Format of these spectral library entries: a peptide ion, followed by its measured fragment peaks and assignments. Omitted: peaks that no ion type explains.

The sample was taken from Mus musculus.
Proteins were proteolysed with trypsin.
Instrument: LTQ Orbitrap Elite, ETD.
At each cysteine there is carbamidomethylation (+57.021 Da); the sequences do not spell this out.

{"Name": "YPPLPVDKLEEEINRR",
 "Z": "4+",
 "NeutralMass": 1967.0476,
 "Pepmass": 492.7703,
 "peak_mz": [159.101,175.120,315.204,316.210,336.190,375.204,400.712,429.246,465.233,521.775,585.340,585.827,671.367,672.381,684.410,692.869,797.941,800.420,801.423,827.939,828.441,905.990,906.492,927.534,930.473,1040.617,1042.549,1043.548,1058.556,1169.662,1186.663,1286.679,1298.702,1595.884,1596.884,1654.877,1810.992],
 "h": [49,3,9,12,66,48,70,4,27,28,7,8,9,38,32,5,38,16,31,7,9,72,100,26,12,20,14,22,5,52,7,13,50,16,19,5,6],
 "assignment": ["z1","y1","z2","z2+1","z5(2+)","c3","z6(2+)","z3","z7(2+)","z8(2+)","c5","z9(2+)","z5","z5+1","c6","z11(2+)","z13(2+)","z6","z6+1","c14(2+)","c14(2+) iso1","c15(2+)","c15(2+) iso1","c8","z7+1","c9","z8","z8+1","y8","c10","y9","z10+1","c11","z13+1","z13+1 iso1","c14","c15"]}
Estimated confidence: confident, 99%

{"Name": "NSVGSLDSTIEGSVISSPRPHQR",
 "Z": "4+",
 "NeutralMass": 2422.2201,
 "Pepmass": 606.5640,
 "peak_mz": [159.101,219.109,287.161,303.180,318.180,375.200,462.233,575.319,580.830,581.328,624.341,652.850,690.345,717.375,773.914,774.413,777.373,824.436,824.940,867.955,878.426,925.470,982.012,991.505,1025.525,1054.040,1069.549,1103.587,1120.552,1133.583,1147.081,1147.586,1177.583,1248.682],
 "h": [70,21,35,6,9,96,18,9,9,11,35,10,39,6,8,9,22,15,22,34,11,7,11,7,72,9,24,17,12,100,10,22,32,9],
 "assignment": ["z1","c2","z2","y2","c3","c4","c5","c6","z10(2+)","z10(2+) iso1","z11(2+)","z12(2+)","c7","z13(2+)","z14(2+)","z6","c8","z15(2+)","z15(2+) iso1","z16(2+)","c9","z17(2+)","z18(2+)","c10","z19(2+)","z20(2+)","c21(2+)","z21(2+)","c11","c22(2+)","z22(2+)","z22(2+) iso1","c12","z11+1"]}
Estimated confidence: confident, 99%

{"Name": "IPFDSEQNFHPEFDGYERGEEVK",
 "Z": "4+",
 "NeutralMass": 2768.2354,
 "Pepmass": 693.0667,
 "peak_mz": [147.112,228.171,230.164,359.205,375.238,488.249,490.265,561.289,577.294,701.370,706.342,803.378,830.408,834.401,838.376,889.408,968.935,1032.957,1035.455,1035.948,1097.498,1140.998,1141.505,1142.014,1165.516,1198.501,1206.528,1207.031,1272.048,1441.641],
 "h": [6,26,14,70,27,100,36,32,53,52,45,17,17,31,15,19,29,45,27,59,29,21,38,85,14,19,24,66,41,15],
 "assignment": ["y1","c2","z2","z3","c3","z4","c4","y5","c5","z6","c6","c13(2+)","z7","c7","z14(2+)","c15(2+)","z16(2+)","z17(2+)","c17(2+)","c17(2+) iso1","z18(2+)","z19(2+)","z19(2+) iso1","c19(2+)","z10","z20(2+)","c20(2+)","c20(2+) iso1","z21(2+)","z12"]}
Estimated confidence: confident, 99%

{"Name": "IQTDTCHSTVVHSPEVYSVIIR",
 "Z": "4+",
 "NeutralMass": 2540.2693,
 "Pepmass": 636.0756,
 "peak_mz": [159.101,259.177,272.184,360.225,385.269,475.254,484.339,571.368,576.300,587.389,630.308,630.805,691.882,698.840,736.328,741.418,790.877,855.392,873.392,903.980,904.487,960.421,962.552,986.468,986.967,1029.979,1034.516,1035.024,1061.472,1079.509,1080.020,1092.037,1092.547,1142.559,1143.053,1146.614,1147.633,1160.554,1192.614,1580.767,1670.909],
 "h": [58,34,11,31,20,39,65,48,22,7,8,9,8,64,14,15,100,22,64,9,18,57,88,34,54,35,13,24,18,9,16,15,30,16,28,36,30,7,62,9,18],
 "assignment": ["z1","c2","z2","c3","z3","c4","z4","z5","c5","y5","c11(2+)","c11(2+) iso1","z12(2+)","c12(2+)","c6","z13(2+)","c14(2+)","c15(2+)","c7","z16(2+)","z16(2+) iso1","c8","z8","c17(2+)","c17(2+) iso1","c18(2+)","z18(2+)","z18(2+) iso1","c9","c19(2+)","c19(2+) iso1","z19(2+)","z19(2+) iso1","z20(2+)","z20(2+) iso1","z10","z10+1","c10","c21(2+)","c14","z15+1"]}
Estimated confidence: confident, 99%

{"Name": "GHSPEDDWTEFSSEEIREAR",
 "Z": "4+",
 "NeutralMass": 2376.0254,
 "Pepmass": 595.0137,
 "peak_mz": [159.101,175.119,212.115,230.136,246.157,359.181,396.197,443.727,487.246,515.279,525.245,530.757,604.292,640.268,668.817,719.335,755.287,757.406,768.680,811.333,869.885,927.404,941.384,991.919,1010.440,1042.425,1074.952,1083.975,1110.489,1318.509,1405.571,1492.580,1493.587,1739.774],
 "h": [73,18,100,36,13,88,18,32,24,13,55,30,25,46,69,33,15,22,17,18,39,50,29,28,74,63,36,68,63,27,18,22,31,15],
 "assignment": ["z1","y1","c2","z2","y2","z3","c4","z7(2+)","z8(2+)","z4","c5","z9(2+)","z10(2+)","c6","z11(2+)","z12(2+)","c7","z6","z19(3+)","c14(2+)","z14(2+)","z15(2+)","c8","z16(2+)","c17(2+)","c9","c18(2+)","z18(2+)","c19(2+)","c11","c12","c13","c13 iso1","z14+1"]}
Estimated confidence: confident, 99%

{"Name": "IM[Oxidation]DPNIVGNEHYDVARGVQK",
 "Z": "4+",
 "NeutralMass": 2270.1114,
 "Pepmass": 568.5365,
 "peak_mz": [131.093,147.112,259.153,275.171,278.154,358.222,415.242,428.743,431.259,490.235,571.344,578.803,604.274,642.381,643.336,700.346,714.678,717.364,728.851,815.878,834.931,851.402,856.477,857.484,873.448,891.954,929.453,957.965,987.505,997.995,1007.497,1071.523,1253.600,1399.681,1400.691,1701.796,1857.904,1858.913,1995.995],
 "h": [11,9,82,9,100,40,67,22,15,25,44,14,15,37,11,62,9,9,10,30,25,49,7,13,46,20,44,26,13,55,56,91,7,10,19,11,9,13,15],
 "assignment": ["z1","y1","z2","y2","c2","z3","z4","z8(2+)","y4","c4","z5","z10(2+)","c5","z6","z11(2+)","z12(2+)","c19(3+)","c6","z13(2+)","c14(2+)","z15(2+)","c15(2+)","z8","z8+1","c8","z16(2+)","c16(2+)","c17(2+)","c9","z18(2+)","c18(2+)","c19(2+)","c11","z12","z12+1","c15","c16","c16 iso1","z18+1"]}
Estimated confidence: confident, 99%